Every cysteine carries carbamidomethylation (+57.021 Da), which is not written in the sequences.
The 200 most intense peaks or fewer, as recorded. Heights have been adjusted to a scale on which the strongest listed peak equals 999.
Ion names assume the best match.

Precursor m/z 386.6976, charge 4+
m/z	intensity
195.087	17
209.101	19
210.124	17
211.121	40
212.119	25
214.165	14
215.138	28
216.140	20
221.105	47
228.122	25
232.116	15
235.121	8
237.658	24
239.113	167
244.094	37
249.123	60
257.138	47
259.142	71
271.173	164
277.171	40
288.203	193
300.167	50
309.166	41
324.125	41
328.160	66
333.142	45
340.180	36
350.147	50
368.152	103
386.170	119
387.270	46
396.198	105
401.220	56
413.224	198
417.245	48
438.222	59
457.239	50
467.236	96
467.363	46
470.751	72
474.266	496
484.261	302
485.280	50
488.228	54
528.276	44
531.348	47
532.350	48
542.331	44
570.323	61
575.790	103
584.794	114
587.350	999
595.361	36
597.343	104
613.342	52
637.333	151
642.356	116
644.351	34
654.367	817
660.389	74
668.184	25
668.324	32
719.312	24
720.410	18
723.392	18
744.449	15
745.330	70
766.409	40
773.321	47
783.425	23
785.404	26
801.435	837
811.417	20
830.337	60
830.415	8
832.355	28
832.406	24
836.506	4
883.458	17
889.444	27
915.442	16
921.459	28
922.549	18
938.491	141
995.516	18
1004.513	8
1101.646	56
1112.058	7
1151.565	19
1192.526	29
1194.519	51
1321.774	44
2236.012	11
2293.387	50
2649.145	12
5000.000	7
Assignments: 413.22 (y(3)); 484.26 (y(4)); 597.34 (y(5)); 654.37 (y(6)); 801.44 (y(7)); 401.22 (y(7) 2+); 938.49 (y(8)); 584.79 (y(10) 2+); 259.14 (y(2)-NH3); 396.20 (y(3)-NH3); 467.24 (y(4)-NH3); 637.33 (y(6)-NH3); 783.43 (y(7)-H2O); 921.46 (y(8)-NH3); 1151.57 (y(10)-NH3); 575.79 (y(10)-H2O 2+); 209.10 (internal AH); 239.11 (internal TH)
Leading candidate: VEFETHFGIAHTR, very high
Modifications: none
Chemical formula: C70H102N20O20
Monoisotopic mass: 1542.7579 Da
Mass error: +2.2 ppm
Intensity explained: 42%
Backbone bonds with an ion: 7 of 12
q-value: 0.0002
Source protein: Glutamine--fructose-6-phosphate aminotransferase [isomerizing] 2 (Gfpt2, Q9Z2Z9)
Precursor neutral mass: 1542.761 Da
Order not shown by the fragments: V1-F3, E4-T5, H11-R13

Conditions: The specimen is from Mus musculus. Sample conditions: treatment: proximity-dependent biotinylation of Lima1 interactors; extract: anti-biotin antibody enrichment of biotinylated peptides. The protein sample was treated with trypsin for digestion. The spectra were recorded on timsTOF Pro. Processing: isotope clusters collapsed and converted to charge 1; other peaks left as measured.